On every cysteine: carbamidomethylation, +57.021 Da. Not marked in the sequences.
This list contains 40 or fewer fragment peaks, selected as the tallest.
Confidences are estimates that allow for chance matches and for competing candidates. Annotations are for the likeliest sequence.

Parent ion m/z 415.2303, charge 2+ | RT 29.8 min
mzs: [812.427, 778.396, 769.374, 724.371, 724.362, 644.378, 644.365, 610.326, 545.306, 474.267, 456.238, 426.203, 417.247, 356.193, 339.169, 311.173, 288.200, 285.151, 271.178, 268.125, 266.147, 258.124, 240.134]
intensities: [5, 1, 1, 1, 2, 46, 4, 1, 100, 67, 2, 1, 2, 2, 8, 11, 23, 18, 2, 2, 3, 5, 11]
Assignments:
m/z 288.200: y2
m/z 417.247: y3
m/z 474.267: y4
m/z 545.306: y5
m/z 644.378: y6
m/z 285.151: b3
m/z 356.193: b4
m/z 271.178: y2-NH3
m/z 268.125: b3-NH3
m/z 339.169: b4-NH3
Assignment: ANVAGEIR (confidence 0.99)
PTMs: none; Molecular formula: C34H60N12O12; Calculated mass: 828.4454 Da; Error: +0.8 ppm; Share of listed intensity explained: 85%; Cleavages seen: 5 of 7; Order not fixed by the main ion series: A1-N2, I7-R8

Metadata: Sample: Xenopus laevis. Sample conditions: material: chromatin immunoprecipitate from sperm nuclei replicated in egg extract; extract: formaldehyde cross-linked chromatin immunoprecipitation, in-gel tryptic digest. The proteins were cleaved with trypsin. The spectra were recorded on TripleTOF 4600.